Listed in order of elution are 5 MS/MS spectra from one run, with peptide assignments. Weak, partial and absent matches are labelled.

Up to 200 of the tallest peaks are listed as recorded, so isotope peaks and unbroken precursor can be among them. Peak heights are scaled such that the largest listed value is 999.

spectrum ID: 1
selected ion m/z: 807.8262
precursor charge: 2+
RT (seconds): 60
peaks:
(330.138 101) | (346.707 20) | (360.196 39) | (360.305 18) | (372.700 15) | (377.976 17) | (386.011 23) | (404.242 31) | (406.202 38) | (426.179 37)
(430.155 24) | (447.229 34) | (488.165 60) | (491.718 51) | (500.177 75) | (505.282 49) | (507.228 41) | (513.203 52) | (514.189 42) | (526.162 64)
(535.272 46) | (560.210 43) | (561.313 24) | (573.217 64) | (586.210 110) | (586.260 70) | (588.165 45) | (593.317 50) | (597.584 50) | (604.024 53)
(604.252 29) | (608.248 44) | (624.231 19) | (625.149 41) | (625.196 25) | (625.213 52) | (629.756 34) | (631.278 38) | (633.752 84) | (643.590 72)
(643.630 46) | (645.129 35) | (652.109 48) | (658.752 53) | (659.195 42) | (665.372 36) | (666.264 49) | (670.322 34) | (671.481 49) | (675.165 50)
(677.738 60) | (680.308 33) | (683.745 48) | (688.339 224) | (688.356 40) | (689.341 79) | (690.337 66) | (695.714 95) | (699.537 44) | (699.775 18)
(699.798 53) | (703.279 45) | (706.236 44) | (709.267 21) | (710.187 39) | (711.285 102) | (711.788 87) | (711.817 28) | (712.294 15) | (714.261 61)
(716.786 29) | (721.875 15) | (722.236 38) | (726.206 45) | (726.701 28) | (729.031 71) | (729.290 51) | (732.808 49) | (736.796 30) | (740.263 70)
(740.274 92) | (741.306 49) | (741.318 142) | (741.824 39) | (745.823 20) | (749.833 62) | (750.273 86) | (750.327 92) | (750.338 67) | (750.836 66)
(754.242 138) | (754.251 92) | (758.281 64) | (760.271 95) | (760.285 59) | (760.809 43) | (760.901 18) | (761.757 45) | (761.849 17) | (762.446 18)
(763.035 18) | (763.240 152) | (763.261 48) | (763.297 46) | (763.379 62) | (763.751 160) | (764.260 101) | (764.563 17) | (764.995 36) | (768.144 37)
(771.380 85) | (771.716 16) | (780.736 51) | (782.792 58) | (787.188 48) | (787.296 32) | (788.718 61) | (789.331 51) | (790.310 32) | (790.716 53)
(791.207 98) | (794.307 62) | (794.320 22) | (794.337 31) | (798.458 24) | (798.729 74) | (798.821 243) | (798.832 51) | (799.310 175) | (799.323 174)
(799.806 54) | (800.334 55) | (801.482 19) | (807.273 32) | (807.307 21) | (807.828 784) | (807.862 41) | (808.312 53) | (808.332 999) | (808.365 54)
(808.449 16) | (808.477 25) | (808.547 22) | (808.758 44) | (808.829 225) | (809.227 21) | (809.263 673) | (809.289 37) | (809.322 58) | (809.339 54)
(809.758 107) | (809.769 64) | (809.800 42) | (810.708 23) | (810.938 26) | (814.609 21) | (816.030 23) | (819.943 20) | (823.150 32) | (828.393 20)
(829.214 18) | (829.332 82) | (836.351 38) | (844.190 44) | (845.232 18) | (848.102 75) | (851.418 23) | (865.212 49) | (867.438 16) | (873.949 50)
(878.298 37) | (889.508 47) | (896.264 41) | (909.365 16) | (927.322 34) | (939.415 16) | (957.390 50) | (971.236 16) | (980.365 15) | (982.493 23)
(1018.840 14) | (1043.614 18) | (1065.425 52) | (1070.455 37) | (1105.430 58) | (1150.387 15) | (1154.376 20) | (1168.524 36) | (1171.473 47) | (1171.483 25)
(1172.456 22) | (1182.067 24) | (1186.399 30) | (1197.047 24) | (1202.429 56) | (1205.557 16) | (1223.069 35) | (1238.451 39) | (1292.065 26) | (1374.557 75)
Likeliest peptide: QNSNSQST(+79.97)PGSSGQR - weak or QNSNSQS(+79.97)TPGSSGQR - very weak
The doubt is over which residue is modified.
Precursor neutral mass: 1613.638 Da
Peaks accounted for for the first candidate: [(808.332, "prec^2+i"), (807.828, "prec^2"), (798.821, "prec-H2O^2"), (688.339, "y7"), (799.310, "prec-NH3^2"), (799.323, "prec-H2O^2+i"), (330.138, "b3"), (771.380, "y8-H3PO4"), (829.332, "b8-H3PO4"), (689.341, "y7+i"), (799.806, "prec-NH3^2+i"), (513.203, "b5-H2O"), (729.290, "b7-NH3"), (1171.473, "y11"), (514.189, "b5-NH3"), (360.196, "y3"), (1238.451, "b12-NH3"), (426.179, "b4-H2O"), (1070.455, "b11-H3PO4"), (447.229, "y4"), (670.322, "y7-H2O"), (927.322, "b8")]

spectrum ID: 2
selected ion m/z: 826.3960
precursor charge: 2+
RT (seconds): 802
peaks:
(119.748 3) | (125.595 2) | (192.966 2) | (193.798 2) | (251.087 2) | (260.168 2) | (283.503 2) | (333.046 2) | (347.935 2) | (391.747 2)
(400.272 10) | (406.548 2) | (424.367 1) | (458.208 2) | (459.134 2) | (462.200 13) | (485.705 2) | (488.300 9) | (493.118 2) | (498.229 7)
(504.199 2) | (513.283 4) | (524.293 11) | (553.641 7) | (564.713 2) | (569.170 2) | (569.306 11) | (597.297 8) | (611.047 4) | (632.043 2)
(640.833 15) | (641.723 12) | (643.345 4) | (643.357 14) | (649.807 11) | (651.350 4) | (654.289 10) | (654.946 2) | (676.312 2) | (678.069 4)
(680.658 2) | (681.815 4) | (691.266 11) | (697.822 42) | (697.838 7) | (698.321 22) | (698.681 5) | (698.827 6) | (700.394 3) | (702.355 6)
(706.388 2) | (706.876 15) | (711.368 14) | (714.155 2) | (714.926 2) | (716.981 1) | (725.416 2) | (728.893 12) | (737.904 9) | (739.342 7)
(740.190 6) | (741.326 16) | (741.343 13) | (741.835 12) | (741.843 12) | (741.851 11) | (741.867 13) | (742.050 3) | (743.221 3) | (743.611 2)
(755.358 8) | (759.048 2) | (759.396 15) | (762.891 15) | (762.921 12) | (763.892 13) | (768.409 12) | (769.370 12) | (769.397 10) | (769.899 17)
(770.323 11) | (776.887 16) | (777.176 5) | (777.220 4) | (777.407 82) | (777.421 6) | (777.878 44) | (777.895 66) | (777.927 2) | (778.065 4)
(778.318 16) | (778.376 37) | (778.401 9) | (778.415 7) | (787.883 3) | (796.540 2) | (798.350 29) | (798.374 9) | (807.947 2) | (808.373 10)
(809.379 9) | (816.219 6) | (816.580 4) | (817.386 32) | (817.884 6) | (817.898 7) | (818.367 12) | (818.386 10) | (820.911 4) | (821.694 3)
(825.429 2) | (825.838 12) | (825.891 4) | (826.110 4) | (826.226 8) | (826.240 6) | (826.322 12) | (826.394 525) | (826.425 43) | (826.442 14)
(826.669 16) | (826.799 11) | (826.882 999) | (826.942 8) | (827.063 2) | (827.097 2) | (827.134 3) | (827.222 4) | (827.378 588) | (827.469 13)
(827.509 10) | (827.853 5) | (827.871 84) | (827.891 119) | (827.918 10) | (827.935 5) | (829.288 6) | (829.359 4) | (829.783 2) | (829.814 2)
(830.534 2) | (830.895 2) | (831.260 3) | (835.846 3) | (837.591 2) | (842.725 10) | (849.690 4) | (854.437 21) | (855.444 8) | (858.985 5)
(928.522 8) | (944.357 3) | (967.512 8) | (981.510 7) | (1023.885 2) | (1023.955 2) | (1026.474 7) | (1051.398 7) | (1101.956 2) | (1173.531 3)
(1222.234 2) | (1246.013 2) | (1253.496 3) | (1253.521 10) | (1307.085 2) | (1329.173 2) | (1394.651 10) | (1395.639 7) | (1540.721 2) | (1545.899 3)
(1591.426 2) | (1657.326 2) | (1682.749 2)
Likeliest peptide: VASPSQGQVGSSS(+79.97)PKR - strong or VASPSQGQVGSS(+79.97)SPKR - very weak
The doubt is over which residue is modified.
Share of listed intensity explained: 25%
Precursor neutral mass: 1650.777 Da
Peaks accounted for for the first candidate: [(826.394, "prec^2"), (777.407, "prec-H3PO4^2"), (697.822, "y13^2"), (817.386, "prec-H2O^2"), (798.350, "y7"), (698.321, "y13^2+i"), (854.437, "b9"), (741.326, "y6"), (643.357, "y6-H3PO4"), (826.442, "a9"), (741.343, "y14^2"), (741.843, "y14^2+i"), (741.851, "y14^2+i"), (400.272, "y3"), (1394.651, "y13"), (654.289, "y5"), (818.386, "prec-H2O^2+2i"), (855.444, "b9+i"), (597.297, "int. PSQGQV"), (755.358, "b8"), (498.229, "int. PSQGQ"), (739.342, "b15^2"), (698.827, "y13^2+2i"), (817.884, "prec-H2O^2+i")]

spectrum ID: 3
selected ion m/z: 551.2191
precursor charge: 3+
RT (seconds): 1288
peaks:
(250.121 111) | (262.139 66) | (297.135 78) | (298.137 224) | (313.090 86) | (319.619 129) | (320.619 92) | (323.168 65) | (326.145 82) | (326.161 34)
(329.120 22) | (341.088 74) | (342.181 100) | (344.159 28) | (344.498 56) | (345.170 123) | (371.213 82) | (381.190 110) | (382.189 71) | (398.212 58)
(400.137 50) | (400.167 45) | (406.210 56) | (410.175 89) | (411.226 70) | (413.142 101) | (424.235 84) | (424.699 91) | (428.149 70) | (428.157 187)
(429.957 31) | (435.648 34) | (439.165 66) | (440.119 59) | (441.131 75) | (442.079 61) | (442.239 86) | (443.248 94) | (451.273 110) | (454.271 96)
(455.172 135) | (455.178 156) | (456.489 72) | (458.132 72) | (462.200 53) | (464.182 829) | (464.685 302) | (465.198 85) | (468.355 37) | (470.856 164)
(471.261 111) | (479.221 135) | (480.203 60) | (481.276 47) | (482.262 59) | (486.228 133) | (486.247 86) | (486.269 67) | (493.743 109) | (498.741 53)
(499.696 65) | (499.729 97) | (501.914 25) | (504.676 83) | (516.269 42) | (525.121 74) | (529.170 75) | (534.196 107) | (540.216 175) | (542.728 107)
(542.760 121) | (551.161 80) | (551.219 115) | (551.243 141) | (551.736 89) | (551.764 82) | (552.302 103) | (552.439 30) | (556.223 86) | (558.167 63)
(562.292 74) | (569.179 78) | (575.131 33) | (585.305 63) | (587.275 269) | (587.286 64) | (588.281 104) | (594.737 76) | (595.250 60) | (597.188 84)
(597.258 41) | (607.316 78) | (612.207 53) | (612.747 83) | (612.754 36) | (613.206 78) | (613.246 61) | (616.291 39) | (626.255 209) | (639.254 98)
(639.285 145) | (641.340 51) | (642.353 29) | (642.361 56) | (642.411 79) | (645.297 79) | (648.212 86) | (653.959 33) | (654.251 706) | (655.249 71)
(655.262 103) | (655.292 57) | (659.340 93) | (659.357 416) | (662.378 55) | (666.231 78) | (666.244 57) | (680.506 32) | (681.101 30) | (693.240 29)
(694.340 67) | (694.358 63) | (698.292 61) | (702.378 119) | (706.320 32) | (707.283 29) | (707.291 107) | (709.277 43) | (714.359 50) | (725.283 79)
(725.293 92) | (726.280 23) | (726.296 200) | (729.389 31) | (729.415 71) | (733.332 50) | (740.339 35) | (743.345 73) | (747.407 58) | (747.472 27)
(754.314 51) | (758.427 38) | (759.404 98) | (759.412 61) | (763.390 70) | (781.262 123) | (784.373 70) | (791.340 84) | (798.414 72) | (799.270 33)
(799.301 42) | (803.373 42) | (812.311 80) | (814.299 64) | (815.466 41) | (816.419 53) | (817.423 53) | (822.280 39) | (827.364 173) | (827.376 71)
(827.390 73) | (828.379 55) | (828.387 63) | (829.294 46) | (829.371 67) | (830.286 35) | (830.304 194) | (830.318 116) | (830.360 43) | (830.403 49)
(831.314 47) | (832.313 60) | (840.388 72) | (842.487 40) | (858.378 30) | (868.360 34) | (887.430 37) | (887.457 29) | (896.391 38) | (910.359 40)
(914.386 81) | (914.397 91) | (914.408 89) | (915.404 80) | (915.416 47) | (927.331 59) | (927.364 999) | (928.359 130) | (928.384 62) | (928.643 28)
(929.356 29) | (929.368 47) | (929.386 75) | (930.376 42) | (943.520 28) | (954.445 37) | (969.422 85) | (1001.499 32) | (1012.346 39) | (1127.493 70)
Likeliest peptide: IY(+79.97)APEAPY(+79.97)TSHDK - very strong
Share of listed intensity explained: 31%
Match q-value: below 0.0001
Precursor neutral mass: 1650.635 Da
Peaks accounted for: [(927.364, "y7"), (464.182, "y7^2"), (654.251, "b5"), (464.685, "y7^2+i"), (587.275, "y5"), (298.137, "int. APE"), (626.255, "a5"), (830.304, "y6"), (428.157, "b3"), (455.178, "y7-H2O^2"), (486.228, "y4"), (928.359, "y7+i"), (551.219, "prec^3"), (381.190, "y3-H2O"), (588.281, "y5+i"), (639.254, "y11-H2O^2"), (725.293, "b6"), (612.747, "y10^2"), (326.145, "int. TSH"), (529.170, "int. PY(+79.97)TS"), (655.249, "b5+i"), (262.139, "y2"), (499.696, "y8^2"), (613.246, "y10^2+i"), (707.283, "b6-H2O"), (929.356, "y7+2i"), (329.120, "a2")]

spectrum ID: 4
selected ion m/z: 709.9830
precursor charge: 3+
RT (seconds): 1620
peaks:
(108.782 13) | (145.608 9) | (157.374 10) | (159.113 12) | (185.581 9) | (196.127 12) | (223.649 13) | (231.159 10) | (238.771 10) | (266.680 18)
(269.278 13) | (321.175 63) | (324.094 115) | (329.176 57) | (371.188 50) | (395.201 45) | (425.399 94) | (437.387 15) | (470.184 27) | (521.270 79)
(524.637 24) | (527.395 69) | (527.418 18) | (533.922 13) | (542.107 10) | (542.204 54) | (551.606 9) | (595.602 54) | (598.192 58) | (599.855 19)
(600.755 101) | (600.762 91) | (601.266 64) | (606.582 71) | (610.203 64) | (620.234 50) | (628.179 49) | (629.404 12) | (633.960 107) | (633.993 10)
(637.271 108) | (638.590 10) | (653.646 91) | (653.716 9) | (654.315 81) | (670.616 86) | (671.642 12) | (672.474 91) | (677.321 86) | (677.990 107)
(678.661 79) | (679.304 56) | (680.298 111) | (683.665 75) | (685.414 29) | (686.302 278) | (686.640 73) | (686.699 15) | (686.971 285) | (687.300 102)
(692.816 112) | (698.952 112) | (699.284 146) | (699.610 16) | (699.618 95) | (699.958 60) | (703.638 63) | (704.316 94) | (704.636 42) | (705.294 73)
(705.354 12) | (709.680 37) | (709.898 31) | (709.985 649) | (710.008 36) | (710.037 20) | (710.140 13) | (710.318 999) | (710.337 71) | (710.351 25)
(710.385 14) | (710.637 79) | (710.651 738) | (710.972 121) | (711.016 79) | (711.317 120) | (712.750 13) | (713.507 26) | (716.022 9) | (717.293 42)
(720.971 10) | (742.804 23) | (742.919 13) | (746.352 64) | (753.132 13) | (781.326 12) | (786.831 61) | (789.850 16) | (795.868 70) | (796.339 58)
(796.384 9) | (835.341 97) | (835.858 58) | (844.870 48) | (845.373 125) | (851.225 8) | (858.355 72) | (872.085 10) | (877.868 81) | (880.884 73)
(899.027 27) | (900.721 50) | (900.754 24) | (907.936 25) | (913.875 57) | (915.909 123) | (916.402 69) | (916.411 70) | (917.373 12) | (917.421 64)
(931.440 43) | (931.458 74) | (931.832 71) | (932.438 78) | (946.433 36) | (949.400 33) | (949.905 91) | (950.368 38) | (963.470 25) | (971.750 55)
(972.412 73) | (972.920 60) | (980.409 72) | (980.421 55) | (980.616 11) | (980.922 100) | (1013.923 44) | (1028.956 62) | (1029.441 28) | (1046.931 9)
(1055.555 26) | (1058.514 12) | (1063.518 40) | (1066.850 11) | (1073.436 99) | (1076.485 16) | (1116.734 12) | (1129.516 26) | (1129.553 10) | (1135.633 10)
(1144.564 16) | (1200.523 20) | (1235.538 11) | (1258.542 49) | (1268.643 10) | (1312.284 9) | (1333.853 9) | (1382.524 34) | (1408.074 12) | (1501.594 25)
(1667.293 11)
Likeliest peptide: APEAAVSEDGKS(+79.97)DDELLSSK - very weak or APEAAVSEDGKSDDELLSS(+79.97)K - very weak or APEAAVSEDGKSDDELLS(+79.97)SK - very weak
The doubt is over which residue is modified.
Precursor neutral mass: 2126.927 Da
Peaks accounted for for the first candidate: [(686.302, "y19^3"), (915.909, "y17^2"), (980.922, "y18^2+i"), (1073.436, "y9"), (704.316, "prec-NH3^3"), (677.321, "prec-H3PO4^3"), (521.270, "b6-H2O"), (686.640, "y19^3+i"), (795.868, "y15-H3PO4^2"), (916.411, "y17^2+i"), (746.352, "y14-H3PO4^2"), (321.175, "y3"), (1028.956, "y19^2"), (786.831, "y14-NH3^2"), (835.858, "y15-H2O^2"), (980.421, "y18^2"), (1258.542, "y11"), (844.870, "y15^2"), (931.440, "y18-H3PO4^2"), (742.804, "y13-H2O^2")]

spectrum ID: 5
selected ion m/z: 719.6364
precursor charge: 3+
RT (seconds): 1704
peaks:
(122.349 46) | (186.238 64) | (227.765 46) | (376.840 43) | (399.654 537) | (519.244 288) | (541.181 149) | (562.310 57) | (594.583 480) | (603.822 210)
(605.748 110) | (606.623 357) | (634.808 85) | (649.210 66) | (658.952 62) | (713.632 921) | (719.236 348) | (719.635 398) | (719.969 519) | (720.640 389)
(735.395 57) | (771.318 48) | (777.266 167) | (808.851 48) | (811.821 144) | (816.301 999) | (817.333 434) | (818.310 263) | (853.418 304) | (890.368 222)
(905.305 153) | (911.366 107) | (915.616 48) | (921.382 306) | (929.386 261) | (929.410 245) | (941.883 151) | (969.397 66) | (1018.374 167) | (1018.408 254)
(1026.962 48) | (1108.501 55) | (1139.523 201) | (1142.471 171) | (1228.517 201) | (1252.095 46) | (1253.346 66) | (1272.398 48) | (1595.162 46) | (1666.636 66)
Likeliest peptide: LSDTTEY(+79.97)QPILSSY(+79.97)SHR - moderate
Precursor neutral mass: 2155.887 Da
Peaks accounted for: [(816.301, "y6"), (713.632, "prec-H2O^3"), (399.654, "y6-H2O^2"), (719.969, "prec^3+i"), (719.635, "prec^3"), (921.382, "y14^2"), (929.386, "y7"), (1139.523, "y9"), (1228.517, "b10"), (1018.374, "b8"), (811.821, "y12-NH3^2")]

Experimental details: The specimen is from Homo sapiens. Recorded for this sample: strain: HEK293T; material: cell lysate; extract: TiO2 phosphopeptide enrichment. The digestion used trypsin.